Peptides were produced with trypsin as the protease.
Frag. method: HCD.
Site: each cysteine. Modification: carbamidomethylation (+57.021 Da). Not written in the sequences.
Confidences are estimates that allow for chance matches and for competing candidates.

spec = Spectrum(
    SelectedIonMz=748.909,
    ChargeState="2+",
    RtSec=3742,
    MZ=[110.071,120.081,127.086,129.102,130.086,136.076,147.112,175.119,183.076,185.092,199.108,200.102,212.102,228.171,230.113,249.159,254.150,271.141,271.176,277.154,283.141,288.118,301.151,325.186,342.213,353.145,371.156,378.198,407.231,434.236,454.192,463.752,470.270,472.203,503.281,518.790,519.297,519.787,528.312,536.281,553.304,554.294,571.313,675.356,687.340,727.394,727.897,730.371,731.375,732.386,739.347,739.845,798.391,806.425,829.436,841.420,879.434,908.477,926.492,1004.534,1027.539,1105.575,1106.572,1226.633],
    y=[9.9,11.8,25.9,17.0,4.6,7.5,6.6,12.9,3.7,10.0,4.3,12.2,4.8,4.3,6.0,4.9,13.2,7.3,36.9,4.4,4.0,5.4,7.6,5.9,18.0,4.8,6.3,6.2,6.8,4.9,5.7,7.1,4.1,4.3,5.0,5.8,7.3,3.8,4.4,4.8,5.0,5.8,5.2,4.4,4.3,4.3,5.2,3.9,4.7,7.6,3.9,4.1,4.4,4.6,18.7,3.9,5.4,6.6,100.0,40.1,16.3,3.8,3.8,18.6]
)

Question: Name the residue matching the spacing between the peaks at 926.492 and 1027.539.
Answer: Between the peaks lies a gap of 101.047, matching threonine (T), for which the residue mass is 101.048.

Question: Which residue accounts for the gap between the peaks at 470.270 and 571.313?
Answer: The gap equals 101.043 and corresponds to threonine (T), which has a residue mass of 101.048.

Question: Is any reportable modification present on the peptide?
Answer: Yes, report carbamylation on the N-terminus.

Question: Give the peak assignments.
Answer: y1 +K at 147.112, y4 +SGS at 378.198, y8 at 732.386, y9 +P at 829.436, y10 +P at 926.492, y10²⁺ at 463.752, y11 +T at 1027.539, y13 +AQ at 1226.633, b2 +(carb)-VK at 271.176, b3 +A at 342.213, b4 +Q at 470.270, b5 +T at 571.313, y1-H2O at 129.102, y1-NH3 at 130.086, y10-H2O at 908.477, b2-NH3 at 254.150, b3-NH3 at 325.186, b5-H2O at 553.304, b5-NH3 at 554.294, internal-PS at 185.092, internal-TP at 199.108, internal-AQ at 200.102, internal-QT-H2O at 212.102, internal-QT at 230.113, internal-AQT-H2O at 283.141, internal-AQT at 301.151

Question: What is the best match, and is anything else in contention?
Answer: (carb)-VKAQTPPGPSLSGSK
Probability: 99%

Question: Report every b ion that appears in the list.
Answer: b2, b3, b4 and b5.

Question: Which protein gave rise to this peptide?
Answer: Serine/arginine repetitive matrix protein 2 (SRRM2, Q9UQ35), residues 999 to 1013.

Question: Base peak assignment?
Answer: mz=926.492; ion=y10; description=the last 10 residues (PPGPSLSGSK), charge 1+

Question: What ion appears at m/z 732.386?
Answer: The ion observed at m/z 732.386 is y8. It represents the last 8 residues (GPSLSGSK), charge 1+.